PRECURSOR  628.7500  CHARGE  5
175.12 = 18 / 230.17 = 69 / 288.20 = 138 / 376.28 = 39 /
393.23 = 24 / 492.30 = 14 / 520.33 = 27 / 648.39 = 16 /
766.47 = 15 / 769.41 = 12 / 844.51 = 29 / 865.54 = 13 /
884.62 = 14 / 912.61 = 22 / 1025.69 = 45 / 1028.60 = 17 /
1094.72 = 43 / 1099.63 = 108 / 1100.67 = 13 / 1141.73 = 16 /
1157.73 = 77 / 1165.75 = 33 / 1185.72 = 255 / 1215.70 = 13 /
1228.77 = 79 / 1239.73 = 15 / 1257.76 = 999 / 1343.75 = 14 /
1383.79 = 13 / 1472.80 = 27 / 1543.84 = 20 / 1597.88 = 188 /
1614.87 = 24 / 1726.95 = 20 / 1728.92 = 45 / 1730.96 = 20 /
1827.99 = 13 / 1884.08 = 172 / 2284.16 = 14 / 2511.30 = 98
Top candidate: (+229.16)-DVVEGEK(+229.16)GAEAANVTGPGGVPVQGSK(+229.16)
P(correct): 0.90
Modified residues: a TMT 6/10/11-plex tag on the N-terminus, a TMT 6/10/11-plex tag on K7 and a TMT 6/10/11-plex tag on K26
Elemental formula: C127[13C]12H230N33[15N]3O45
Mass error: +0.2 ppm
Share of listed intensity explained: 12%
Bond coverage: 11 of 25
Source protein: Y-box-binding protein 1 (YBX1, P67809)
Protein positions: 112-137
Neutral mass: 3138.714 Da
Cleavage: one end was not made by the enzyme
Residues whose order the peaks leave open: D1-K7, G8-A9, T15-V20, P21-V22, G24-S25
Explained peaks: 230.17 tag ion; 376.28 y1; 520.33 y3; 648.39 y4; 844.51 y6; 1215.70 b7; 1343.75 b9; 1472.80 b10; 1543.84 b11; 1614.87 b12; 1728.92 b13; 1827.99 b14

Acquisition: Sample: Homo sapiens. Conditions of this sample: material: esophageal biopsy; multiplexed: Barrett's esophagus, paired adjacent normal and non-Barrett's control biopsies. Enzyme used for proteolysis: trypsin. Spectra from Q Exactive HF-X. The peak lists were processed by MaxQuant, which moves fragments of known charge to their 1+ m/z.